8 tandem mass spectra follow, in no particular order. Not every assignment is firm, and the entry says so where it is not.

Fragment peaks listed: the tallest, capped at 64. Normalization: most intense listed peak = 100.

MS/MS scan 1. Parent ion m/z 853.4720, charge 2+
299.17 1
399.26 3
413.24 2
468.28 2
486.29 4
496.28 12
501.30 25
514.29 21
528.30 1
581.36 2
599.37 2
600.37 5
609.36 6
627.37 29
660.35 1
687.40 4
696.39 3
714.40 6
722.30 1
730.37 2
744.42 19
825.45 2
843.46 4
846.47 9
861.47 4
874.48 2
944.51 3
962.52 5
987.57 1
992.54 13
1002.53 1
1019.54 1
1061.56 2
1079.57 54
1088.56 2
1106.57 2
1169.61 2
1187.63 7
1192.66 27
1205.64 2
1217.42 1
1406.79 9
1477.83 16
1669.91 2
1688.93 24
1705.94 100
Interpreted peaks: 501.30: y5 | 600.37: y6 +V | 687.40: y7 +S | 744.42: y8 +G | 992.54: y10 +FT | 1079.57: y11 +S | 1192.66: y12 +I | 1406.79: y13 +K[hydroxyisobutyryl] | 1477.83: y14 +A | 514.29: b4 | 627.37: b5 +I | 714.40: b6 +S | 861.47: b7 +F | 962.52: b8 +T | 1019.54: b9 +G | 1106.57: b10 +S | 1205.64: b11 +V | 1061.56: y11-H2O | 496.28: b4-H2O | 609.36: b5-H2O | 696.39: b6-H2O | 843.46: b7-H2O | 944.51: b8-H2O | 1088.56: b10-H2O | 1187.63: b11-H2O | 486.29: a4 | 599.37: a5 | 1705.94: precursor | 399.26: internal-AK[hydroxyisobutyryl]I
Peptide candidates: {"EVAK[hydroxyisobutyryl]ISFTGSVPTGVK": "good"}
Modifications: hydroxyisobutyrylation on K4; Protein match: 4-trimethylaminobutyraldehyde dehydrogenase (Aldh9a1, Q9JLJ2); Order not fixed by the main ion series: E1-V2, P12-K16

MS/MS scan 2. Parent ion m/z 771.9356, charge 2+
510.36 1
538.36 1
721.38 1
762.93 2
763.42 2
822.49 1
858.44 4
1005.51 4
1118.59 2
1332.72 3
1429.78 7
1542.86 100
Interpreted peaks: 721.38: y5 | 858.44: y6 +H | 1005.51: y7 +F | 1118.59: y8 +I | 1332.72: y9 +K[hydroxyisobutyryl] | 1429.78: y10 +P | 538.36: b4 | 822.49: b6 +FH | 510.36: a4 | 762.93: precursor-H2O^2+ | 763.42: precursor-NH3^2+ | 1542.86: precursor
Peptide candidates: {"LPK[hydroxyisobutyryl]IFHVNWFR": "good"}
Modifications: hydroxyisobutyrylation on K3; Protein match: Phosphoenolpyruvate carboxykinase, cytosolic [GTP] (Pck1, Q9Z2V4); Order not fixed by the main ion series: V7-R11

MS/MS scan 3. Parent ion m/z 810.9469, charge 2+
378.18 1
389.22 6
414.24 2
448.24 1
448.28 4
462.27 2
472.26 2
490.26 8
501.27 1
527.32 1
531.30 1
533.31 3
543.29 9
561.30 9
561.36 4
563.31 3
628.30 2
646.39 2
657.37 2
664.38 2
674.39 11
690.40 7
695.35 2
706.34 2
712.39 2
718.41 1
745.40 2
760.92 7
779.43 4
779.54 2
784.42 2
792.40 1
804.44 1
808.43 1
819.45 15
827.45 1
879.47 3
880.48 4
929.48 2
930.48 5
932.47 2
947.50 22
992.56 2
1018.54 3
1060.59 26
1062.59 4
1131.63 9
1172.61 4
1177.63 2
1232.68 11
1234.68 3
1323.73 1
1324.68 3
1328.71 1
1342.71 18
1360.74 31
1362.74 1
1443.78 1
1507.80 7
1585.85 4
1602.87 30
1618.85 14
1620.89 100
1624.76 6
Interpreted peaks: 448.28: y3 +K[hydroxyisobutyryl]SK | 561.36: y4 +I | 690.40: y5 +E | 819.45: y6 +E | 947.50: y7 +Q | 1060.59: y8 +L | 1131.63: y9 +A | 1232.68: y10 +T | 1360.74: y11 +Q | 1507.80: y12 +F | 389.22: b3 +LFQ | 490.26: b4 +T | 561.30: b5 +A | 674.39: b6 +L | 929.48: y7-H2O | 930.48: y7-NH3 | 1342.71: y11-H2O | 745.40: y12-H2O^2+ | 472.26: b4-H2O | 543.29: b5-H2O | 657.37: b6-NH3 | 462.27: a4 | 533.31: a5 | 646.39: a6 | 1620.89: precursor | 414.24: internal-QTAL
Peptide candidates: {"LFQTALQEEIK[hydroxyisobutyryl]SK": "good"}
Modifications: hydroxyisobutyrylation on K11; Protein match: Ras GTPase-activating-like protein IQGAP1 (Iqgap1, Q9JKF1); Order not fixed by the main ion series: K11-K13

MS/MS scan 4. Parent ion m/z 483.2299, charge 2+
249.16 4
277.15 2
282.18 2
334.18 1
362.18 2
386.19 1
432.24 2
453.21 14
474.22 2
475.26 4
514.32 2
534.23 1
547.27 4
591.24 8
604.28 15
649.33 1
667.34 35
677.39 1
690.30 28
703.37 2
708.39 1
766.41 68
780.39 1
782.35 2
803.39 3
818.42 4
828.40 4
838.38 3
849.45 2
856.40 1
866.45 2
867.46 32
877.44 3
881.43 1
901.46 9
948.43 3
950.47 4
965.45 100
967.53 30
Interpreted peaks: 432.24: y3 +WAR | 547.27: y4 +D | 604.28: y5 +G | 818.42: y6 +K[hydroxyisobutyryl] | 362.18: b2 +M[Oxidation]K[hydroxyisobutyryl] | 534.23: b4 +GD | 334.18: a2 | 474.22: precursor-H2O^2+ | 965.45: precursor
Peptide candidates: {"M[Oxidation]K[hydroxyisobutyryl]GDWAR": "tentative"}

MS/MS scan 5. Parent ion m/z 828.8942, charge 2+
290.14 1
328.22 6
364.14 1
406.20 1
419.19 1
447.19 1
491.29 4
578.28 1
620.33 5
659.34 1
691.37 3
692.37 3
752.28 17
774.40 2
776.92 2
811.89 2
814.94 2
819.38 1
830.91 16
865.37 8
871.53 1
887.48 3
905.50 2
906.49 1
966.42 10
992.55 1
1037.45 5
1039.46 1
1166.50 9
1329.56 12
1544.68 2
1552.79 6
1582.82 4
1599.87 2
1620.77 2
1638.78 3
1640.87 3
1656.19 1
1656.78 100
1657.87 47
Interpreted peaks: 290.14: y2 +DR | 419.19: y3 +E | 752.28: y6 +SDM | 865.37: y7 +I | 966.42: y8 +T | 1037.45: y9 +A | 1166.50: y10 +E | 1329.56: y11 +Y | 328.22: b2 +LK[hydroxyisobutyryl] | 491.29: b3 +Y | 620.33: b4 +E | 691.37: b5 +A | 905.50: b7 +TI | 774.40: b6-H2O | 887.48: b7-H2O | 1656.78: precursor | 447.19: internal-ISDM
Peptide candidates: {"LK[hydroxyisobutyryl]YEATISDMEDR": "good"}
Modifications: hydroxyisobutyrylation on K2; Protein match: Myosin-14 (Myh14, Q6URW6); Order not fixed by the main ion series: L1-K2, S8-M10, D12-R13

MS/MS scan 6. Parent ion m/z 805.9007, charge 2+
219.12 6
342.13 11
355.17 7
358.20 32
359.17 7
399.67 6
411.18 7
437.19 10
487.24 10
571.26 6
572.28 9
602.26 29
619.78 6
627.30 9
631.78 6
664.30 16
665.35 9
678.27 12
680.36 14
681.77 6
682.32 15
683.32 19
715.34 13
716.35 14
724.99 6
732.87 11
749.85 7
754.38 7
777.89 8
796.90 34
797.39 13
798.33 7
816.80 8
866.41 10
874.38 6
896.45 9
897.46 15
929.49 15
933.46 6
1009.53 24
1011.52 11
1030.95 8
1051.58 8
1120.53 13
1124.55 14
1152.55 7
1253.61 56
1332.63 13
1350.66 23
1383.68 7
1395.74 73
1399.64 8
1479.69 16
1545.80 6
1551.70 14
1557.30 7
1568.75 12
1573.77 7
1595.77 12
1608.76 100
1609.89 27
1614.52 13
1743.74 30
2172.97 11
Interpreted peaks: 358.20: y3 +PLE | 487.24: y4 +E | 602.26: y5 +D | 715.34: y6 +I | 929.49: y7 +K[hydroxyisobutyryl] | 682.32: b7 | 896.45: b8 +K[hydroxyisobutyryl] | 1009.53: b9 +I | 1124.55: b10 +D | 1253.61: b11 +E | 627.30: b11^2+ | 1350.66: b12 +P | 664.30: b7-H2O | 1332.63: b12-H2O | 796.90: precursor-H2O^2+ | 797.39: precursor-NH3^2+
Peptide candidates: {"HESGASIK[hydroxyisobutyryl]IDEPLE": "tentative"}

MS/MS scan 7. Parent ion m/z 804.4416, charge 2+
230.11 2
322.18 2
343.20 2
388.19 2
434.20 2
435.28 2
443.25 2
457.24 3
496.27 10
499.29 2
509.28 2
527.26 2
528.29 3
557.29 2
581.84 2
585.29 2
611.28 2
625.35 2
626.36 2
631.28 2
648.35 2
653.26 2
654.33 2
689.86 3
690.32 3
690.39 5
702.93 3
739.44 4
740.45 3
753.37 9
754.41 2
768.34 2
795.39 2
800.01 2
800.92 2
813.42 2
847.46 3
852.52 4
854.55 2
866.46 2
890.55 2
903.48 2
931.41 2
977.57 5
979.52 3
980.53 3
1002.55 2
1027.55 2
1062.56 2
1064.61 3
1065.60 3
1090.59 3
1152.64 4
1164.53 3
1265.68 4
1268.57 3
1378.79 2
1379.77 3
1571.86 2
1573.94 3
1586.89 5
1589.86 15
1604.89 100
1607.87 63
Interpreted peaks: 322.18: y2 +FR | 435.28: y3 +L | 890.55: y6 +LQK[hydroxyisobutyryl] | 977.57: y7 +S | 1064.61: y8 +S | 1265.68: y10 +NS | 1378.79: y11 +L | 230.11: b2 +TQ | 457.24: b4 +LN | 813.42: b8-H2O | 1607.87: precursor
Peptide candidates: {"TQLNSSSLQK[hydroxyisobutyryl]LFR": "tentative"}

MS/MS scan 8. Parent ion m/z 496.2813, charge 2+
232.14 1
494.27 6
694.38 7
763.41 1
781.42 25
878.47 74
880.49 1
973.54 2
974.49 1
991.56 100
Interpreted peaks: 232.14: y2 +GR | 494.27: y4 +YV | 694.38: y5 +K[Lactyl] | 781.42: y6 +S | 878.47: y7 +P | 763.41: y6-H2O | 991.56: precursor
Peptide candidates: {"IPSK[Lactyl]YVGR": "good"}
Modifications: lactylation on K4; Protein match: NLR family member X1 (Nlrx1, Q3TL44); Order not fixed by the main ion series: Y5-V6, G7-R8

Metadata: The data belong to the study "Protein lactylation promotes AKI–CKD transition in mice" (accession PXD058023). Sample organism: Mus musculus. Protein digestion was performed with trypsin. Data acquired on timsTOF Pro. The peak lists were processed by MaxQuant, which moves fragments of known charge to their 1+ m/z.